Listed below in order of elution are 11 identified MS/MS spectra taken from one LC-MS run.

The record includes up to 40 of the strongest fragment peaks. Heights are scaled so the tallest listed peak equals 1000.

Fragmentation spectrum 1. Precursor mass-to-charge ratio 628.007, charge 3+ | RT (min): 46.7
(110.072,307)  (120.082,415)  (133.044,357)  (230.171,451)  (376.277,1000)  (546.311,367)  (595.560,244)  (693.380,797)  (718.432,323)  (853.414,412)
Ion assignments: imm(F) 120.082, imm(C(cam)) 133.044, cleaved tag 230.171, y1 376.277, b3 546.311, b4 693.380, y4 718.432, b5 853.414
Potential peptides:
1. (tmt)-NTTFC(cam)PTINLDK(tmt): probable, 90%
Backbone bonds with an ion: 5 of 11
Protein match: Large ribosomal subunit protein uL15 (rpl27a, Q6P2M0)

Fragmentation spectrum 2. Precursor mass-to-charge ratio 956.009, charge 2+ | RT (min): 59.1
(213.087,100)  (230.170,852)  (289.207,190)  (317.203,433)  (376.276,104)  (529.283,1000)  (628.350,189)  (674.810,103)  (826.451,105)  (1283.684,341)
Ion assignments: int. PD 213.087, cleaved tag 230.170, a1 289.207, b1 317.203, y1 376.276, b3 529.283, b4 628.350, y5 826.451, y9 1283.684
Potential peptides:
1. (tmt)-SPDVPVNFSEFSK(tmt): probable, 90%
Backbone bonds with an ion: 5 of 12
Protein match: High mobility group protein B2 (hmgb2b, Q66IB6)

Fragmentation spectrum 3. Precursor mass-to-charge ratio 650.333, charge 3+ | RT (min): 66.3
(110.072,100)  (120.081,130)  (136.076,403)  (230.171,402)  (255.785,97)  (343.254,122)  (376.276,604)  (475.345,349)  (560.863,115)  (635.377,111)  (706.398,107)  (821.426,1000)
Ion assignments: imm(F) 120.081, imm(Y) 136.076, cleaved tag 230.171, b1 343.254, y1 376.276, y2 475.345, y3 635.377, b4 706.398, b5 821.426
Potential peptides:
1. (tmt)-ITFDDYVAC(cam)C(cam)VK(tmt): confident, 99%
Backbone bonds with an ion: 6 of 11
Protein match: Sorcin (sri, F1R4I7)

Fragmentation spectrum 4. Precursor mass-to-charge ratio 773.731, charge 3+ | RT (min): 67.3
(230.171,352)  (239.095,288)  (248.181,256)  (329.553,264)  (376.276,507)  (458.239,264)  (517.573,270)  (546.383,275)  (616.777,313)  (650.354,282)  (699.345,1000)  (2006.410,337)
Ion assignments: cleaved tag 230.171, y1 376.276, y3 546.383, b8++ 616.777, b4 699.345
Potential peptides:
1. (tmt)-HSMNPFC(cam)EIAVEEAVK(tmt): probable, 90%
Backbone bonds with an ion: 4 of 15
Protein match: Electron transfer flavoprotein subunit beta (etfb, Q7ZV76)

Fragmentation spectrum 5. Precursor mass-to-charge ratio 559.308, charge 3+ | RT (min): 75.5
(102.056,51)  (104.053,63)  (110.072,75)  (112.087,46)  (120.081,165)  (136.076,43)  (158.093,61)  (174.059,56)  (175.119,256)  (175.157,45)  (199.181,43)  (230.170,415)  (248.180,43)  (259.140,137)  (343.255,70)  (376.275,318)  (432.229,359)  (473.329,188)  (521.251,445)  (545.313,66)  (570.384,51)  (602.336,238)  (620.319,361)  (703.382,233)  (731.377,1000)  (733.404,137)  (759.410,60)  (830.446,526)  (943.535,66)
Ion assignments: imm(E) 102.056, imm(M) 104.053, imm(R-NH3) 112.087, y1-NH3 158.093, y1 175.119, cleaved tag 230.170, y2-NH3 259.140, b2 432.229, y5 521.251, b3 545.313, b4 602.336, y6 620.319, a5 703.382, b5 731.377, y7 733.404, b6 830.446, b7 943.535
Potential peptides:
1. (tmt)-SDIGEVLLVGGMTR: confident, 99%
Backbone bonds with an ion: 9 of 13
Protein match: Stress-70 protein, mitochondrial (hspa9, Q5XJ12)

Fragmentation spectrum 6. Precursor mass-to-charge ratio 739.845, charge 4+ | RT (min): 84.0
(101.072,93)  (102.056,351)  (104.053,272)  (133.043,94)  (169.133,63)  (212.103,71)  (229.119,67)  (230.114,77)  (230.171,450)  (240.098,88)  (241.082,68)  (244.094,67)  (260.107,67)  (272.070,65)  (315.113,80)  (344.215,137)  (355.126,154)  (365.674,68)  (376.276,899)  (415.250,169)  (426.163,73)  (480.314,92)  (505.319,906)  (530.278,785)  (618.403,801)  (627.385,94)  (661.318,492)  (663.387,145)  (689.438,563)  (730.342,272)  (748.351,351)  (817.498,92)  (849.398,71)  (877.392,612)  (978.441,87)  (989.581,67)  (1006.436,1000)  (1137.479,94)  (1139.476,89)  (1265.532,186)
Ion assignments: imm(Q) 101.072, imm(E) 102.056, imm(M) 104.053, imm(C(cam)) 133.043, int. TQ-H2O 212.103, int. VE 229.119, int. TQ 230.114, cleaved tag 230.171, int. QD 244.094, int. MQ 260.107, b1 344.215, y1 376.276, b2 415.250, y2 505.319, b3 530.278, y3 618.403, b4 661.318, y4 689.438, b5-H2O 730.342, b5 748.351, y5 817.498, a6 849.398, b6 877.392, a7 978.441, y7 989.581, b7 1006.436, b8 1137.479, b9 1265.532
Potential peptides:
1. (tmt)-NADMSEEMQQDAVEC(cam)ATQALEK(tmt): confident, 99%
Backbone bonds with an ion: 15 of 21
Protein match: Dynein light chain (dynll1, Q6PBH4)

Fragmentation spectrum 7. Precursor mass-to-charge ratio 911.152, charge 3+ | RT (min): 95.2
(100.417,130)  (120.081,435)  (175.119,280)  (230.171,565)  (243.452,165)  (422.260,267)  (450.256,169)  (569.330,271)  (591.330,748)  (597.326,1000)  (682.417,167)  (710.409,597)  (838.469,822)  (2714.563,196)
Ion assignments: imm(F) 120.081, y1 175.119, cleaved tag 230.171, a2 422.260, b2 450.256, a3 569.330, y5 591.330, b3 597.326, a4 682.417, b4 710.409, b5 838.469
Potential peptides:
1. (tmt)-GYFIQPTVFGDVK(tmt)DDMTIAR: probable, 90%
Backbone bonds with an ion: 6 of 19

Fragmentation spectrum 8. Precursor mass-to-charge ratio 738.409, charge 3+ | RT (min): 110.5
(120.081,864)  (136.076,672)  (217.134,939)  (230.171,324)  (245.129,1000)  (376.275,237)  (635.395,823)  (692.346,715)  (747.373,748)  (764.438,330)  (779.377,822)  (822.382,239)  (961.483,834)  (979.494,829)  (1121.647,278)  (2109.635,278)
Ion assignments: imm(F) 120.081, int. PF-CO 217.134, cleaved tag 230.171, int. PF 245.129, y1 376.275, y4 635.395, b4 692.346, y5 764.438, b5 779.377, b7-H2O 961.483, b7 979.494, y8 1121.647
Potential peptides:
1. (tmt)-EFADSLSIPFLETSAK(tmt): probable, 90%
Backbone bonds with an ion: 7 of 15
Protein match: RAB1A, member RAS oncogene family a (rab1aa, B8JLC8)

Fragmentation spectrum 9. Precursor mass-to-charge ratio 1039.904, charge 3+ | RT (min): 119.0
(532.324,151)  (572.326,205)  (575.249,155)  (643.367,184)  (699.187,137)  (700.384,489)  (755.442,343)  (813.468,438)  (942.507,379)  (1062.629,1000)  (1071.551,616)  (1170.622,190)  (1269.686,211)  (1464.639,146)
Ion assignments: b4 572.326, int. PNTFD 575.249, b5 643.367, b6 700.384, y6 755.442, b7 813.468, b8 942.507, y9 1062.629, b9 1071.551, b10 1170.622, b11 1269.686
Potential peptides:
1. (tmt)-EGGVAGLEEVVLPNTFDVPPIPQELLR: probable, 90%
Backbone bonds with an ion: 10 of 26
Protein match: DNA replication licensing factor MCM2 (mcm2, A0A0R4IF65)

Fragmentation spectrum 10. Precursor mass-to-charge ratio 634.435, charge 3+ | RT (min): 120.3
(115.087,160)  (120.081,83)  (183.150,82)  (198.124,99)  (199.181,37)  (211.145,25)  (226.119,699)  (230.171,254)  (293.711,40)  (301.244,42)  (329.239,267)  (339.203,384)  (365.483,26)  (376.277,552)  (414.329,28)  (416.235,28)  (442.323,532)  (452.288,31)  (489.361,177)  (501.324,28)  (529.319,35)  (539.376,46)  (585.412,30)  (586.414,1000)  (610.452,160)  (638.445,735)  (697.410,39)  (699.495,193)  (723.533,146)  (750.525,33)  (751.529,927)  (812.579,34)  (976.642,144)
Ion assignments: int. LP-CO 183.150, int. PQ-CO 198.124, int. LP 211.145, int. PQ 226.119, cleaved tag 230.171, y3++ 293.711, a1 301.244, b1 329.239, int. IPQ 339.203, y1 376.277, a2 414.329, b2 442.323, int. IPQL 452.288, y2 489.361, b3 539.376, y3 586.414, a4 610.452, b4 638.445, y4 699.495, a5 723.533, b5 751.529, y5 812.579, b7 976.642
Potential peptides:
1. (tmt)-VLPVIPQLIIPIK(tmt): confident, 99%
Backbone bonds with an ion: 11 of 12
Protein match: Parkin coregulated gene protein (pacrg, A0A8M1N3B8)

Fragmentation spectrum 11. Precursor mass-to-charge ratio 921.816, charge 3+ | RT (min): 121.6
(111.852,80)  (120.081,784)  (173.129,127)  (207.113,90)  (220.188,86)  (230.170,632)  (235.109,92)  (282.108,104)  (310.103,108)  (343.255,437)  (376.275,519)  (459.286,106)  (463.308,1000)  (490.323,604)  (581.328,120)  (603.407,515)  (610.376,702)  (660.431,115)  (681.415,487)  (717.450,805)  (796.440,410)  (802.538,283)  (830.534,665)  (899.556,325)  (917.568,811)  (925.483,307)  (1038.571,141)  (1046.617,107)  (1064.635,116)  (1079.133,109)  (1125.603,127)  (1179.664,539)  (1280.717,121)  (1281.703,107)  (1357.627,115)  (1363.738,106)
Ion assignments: imm(F) 120.081, int. SF-CO 207.113, cleaved tag 230.170, int. SF 235.109, b1 343.255, y1 376.275, y2 463.308, b2 490.323, b3 603.407, y3 610.376, b4 660.431, y4 681.415, b5 717.450, y5 796.440, a6 802.538, b6 830.534, b7-H2O 899.556, b7 917.568, y6 925.483, y7 1038.571, b8-H2O 1046.617, b8 1064.635, y8 1125.603, b9 1179.664, b10 1280.717, b11-H2O 1363.738
Potential peptides:
1. (tmt)-LFIGGLSFDTTEQSLEDAFSK(tmt): confident, 99%
Backbone bonds with an ion: 18 of 20
Protein match: Cold-inducible RNA-binding protein A (cirbpa, Q566W6)

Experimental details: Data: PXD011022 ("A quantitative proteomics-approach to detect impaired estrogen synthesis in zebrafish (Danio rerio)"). Sample from Danio rerio. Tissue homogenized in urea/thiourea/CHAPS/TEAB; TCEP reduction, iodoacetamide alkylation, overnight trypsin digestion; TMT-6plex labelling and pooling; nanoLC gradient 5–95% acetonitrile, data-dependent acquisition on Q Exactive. Sample details: material: testis; time: 21 days exposure. Proteins were proteolysed with trypsin. The spectra were recorded on Q Exactive.